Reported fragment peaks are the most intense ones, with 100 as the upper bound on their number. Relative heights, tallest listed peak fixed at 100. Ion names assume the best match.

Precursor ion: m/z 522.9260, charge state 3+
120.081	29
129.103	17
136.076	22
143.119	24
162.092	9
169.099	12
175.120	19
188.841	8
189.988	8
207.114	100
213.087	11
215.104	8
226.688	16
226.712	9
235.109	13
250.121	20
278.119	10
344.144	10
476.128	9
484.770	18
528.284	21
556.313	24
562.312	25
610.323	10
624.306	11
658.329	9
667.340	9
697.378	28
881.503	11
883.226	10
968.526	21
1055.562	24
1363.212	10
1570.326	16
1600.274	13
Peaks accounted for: 175.120 is y1 +R, 697.378 is y5, 881.503 is y7 +AL, 968.526 is y8 +S, 484.770 is y8++, 1055.562 is y9 +S, 528.284 is y9++, 235.109 is b2 +SF, 658.329 is y11-NH3++, 207.114 is a2, 120.081 is imm. F, 136.076 is imm. Y
Best candidate: SFNYSSALEQHKR (high, 99%)
PTMs: none
Error: -1.6 ppm
Intensity explained: 51%
Source protein: Zinc finger protein 62 homolog (ZFP62, Q8NB50)
Location: 513-525

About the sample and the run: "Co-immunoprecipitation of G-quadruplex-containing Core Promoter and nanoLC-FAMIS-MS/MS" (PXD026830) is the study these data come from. The sample was obtained from Homo sapiens. The study asks how G-quadruplex structures in core promoter DNA influence transcription by identifying nuclear proteins that bind a biotin-labeled G4-forming core promoter DNA. Pull-downs with HEK293T nuclear extract were done with or without the G4-stabilizing ligand TMPyP4 (20 µM). Conditions of this sample: strain: HEK293T; material: nuclear extract; extract: pull-down with biotinylated G4-containing core promoter DNA; treatment: vehicle (DMSO). Proteolysis was carried out with trypsin. Note that the data were acquired on Orbitrap Exploris 480 with HCD fragmentation.